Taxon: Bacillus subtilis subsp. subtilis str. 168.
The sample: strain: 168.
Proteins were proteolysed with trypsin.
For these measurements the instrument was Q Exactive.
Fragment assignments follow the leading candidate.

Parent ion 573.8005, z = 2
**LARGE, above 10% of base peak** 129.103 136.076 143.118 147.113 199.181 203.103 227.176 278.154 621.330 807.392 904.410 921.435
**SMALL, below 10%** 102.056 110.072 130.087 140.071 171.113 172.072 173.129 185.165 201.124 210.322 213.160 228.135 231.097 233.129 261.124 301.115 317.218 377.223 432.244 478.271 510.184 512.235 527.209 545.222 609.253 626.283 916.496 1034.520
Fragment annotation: 147.113 = y1, 171.113 = b2, 129.103 = y1-H2O, 130.087 = y1-NH3, 201.124 = y2-NH3, 143.118 = a2, 102.056 = immonium E
Plausible peptides:
#1 GISLNVTDEAK: 60%
Observed mass: 1145.586 Da